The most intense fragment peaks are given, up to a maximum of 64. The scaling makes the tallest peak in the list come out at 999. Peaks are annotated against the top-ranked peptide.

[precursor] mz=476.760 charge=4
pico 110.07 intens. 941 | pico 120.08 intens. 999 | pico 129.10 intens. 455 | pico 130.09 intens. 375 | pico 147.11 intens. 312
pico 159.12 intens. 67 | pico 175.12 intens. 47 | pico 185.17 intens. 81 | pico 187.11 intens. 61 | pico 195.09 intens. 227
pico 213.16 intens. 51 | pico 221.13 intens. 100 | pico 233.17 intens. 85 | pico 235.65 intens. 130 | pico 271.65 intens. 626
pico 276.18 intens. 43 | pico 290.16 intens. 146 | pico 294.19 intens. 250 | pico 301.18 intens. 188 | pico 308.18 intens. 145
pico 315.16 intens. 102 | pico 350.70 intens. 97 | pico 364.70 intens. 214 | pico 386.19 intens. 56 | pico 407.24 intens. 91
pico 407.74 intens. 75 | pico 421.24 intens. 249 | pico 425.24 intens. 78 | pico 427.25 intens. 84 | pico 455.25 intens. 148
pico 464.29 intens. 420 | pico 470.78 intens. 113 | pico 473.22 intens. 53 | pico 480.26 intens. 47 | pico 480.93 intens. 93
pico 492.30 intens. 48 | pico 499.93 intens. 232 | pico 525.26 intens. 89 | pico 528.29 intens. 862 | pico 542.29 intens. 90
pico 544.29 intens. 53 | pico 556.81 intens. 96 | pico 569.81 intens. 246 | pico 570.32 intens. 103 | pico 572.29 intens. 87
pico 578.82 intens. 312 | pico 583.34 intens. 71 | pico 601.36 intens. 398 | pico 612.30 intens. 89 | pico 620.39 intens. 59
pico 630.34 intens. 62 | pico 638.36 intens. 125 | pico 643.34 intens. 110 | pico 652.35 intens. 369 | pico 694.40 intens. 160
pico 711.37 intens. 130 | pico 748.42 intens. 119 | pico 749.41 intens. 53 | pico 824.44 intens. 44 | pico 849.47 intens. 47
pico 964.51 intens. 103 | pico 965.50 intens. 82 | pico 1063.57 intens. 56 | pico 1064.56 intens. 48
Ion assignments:
  147.11 y1 +K
  294.19 y2 +F
  464.29 y4 +GL
  601.36 y5 +H
  301.18 y5²⁺
  748.42 y6 +F
  849.47 y7 +T
  425.24 y7²⁺
  964.51 y8 +D
  1063.57 y9 +V
  427.25 b3 +RRN
  542.29 b4 +D
  271.65 b4²⁺
  315.16 b5²⁺ +S
  364.70 b6²⁺ +V
  421.24 b7²⁺ +I
  470.78 b8²⁺ +V
  528.29 b9²⁺ +D
  578.82 b10²⁺ +T
  652.35 b11²⁺ +F
  480.93 b12³⁺ +H
  499.93 b13³⁺ +G
  129.10 y1-H2O
  130.09 y1-NH3
  276.18 y2-H2O
  525.26 b4-NH3
  612.30 b5-NH3
  711.37 b6-NH3
  824.44 b7-NH3
  569.81 b10-H2O²⁺
  643.34 b11-H2O²⁺
  159.12 int SV-CO
  185.17 int VI-CO
  187.11 int SV
  195.09 int HG
  213.16 int VI
  308.18 int HGL
  386.19 int RND
  455.25 int FHGL
  473.22 int RNDS
  110.07 immonium H
  120.08 immonium F
Proposed sequence: RRNDSVIVDTFHGLFK
Confidence: probable
Modified residues: none; Molecular formula: C85H134N26O24

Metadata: Sample origin: Homo sapiens. The protease used was trypsin. Frag. method: HCD.